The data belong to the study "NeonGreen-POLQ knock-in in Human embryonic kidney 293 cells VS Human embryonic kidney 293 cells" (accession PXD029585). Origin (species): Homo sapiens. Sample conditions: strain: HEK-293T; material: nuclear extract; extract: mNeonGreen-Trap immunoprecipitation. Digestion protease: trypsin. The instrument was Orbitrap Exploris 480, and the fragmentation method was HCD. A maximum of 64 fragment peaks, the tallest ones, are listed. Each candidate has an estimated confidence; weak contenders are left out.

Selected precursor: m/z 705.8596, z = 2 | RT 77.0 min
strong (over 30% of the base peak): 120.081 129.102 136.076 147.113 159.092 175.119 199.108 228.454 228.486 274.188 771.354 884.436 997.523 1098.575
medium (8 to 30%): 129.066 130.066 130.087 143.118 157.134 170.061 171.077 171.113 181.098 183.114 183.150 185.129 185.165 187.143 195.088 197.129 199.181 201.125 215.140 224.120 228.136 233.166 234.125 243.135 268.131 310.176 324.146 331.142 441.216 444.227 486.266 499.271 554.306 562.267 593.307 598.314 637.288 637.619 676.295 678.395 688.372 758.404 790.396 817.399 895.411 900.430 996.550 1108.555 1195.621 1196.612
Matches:
1. AGSPTLLNCLMYK - 99%
Elemental formula: C62H103N15O18S2 | Mass error: -0.0 ppm | Protein's organism: Homo sapiens
Peak annotations: 129.102 [y_1-H2O+], 136.076 [imm. Y], 997.523 [y_8+], 884.436 [y_7+], 1098.575 [y_9+], 147.113 [y_1+], 771.354 [y_6+], 598.314 [y_10++], 310.176 [y_2+], 130.087 [y_1-NH3+], 129.066 [b_2+], 331.142 [LNC internal], 1195.621 [y_10+], 441.216 [y_3+], 444.227 [LLNC internal], 554.306 [y_4+]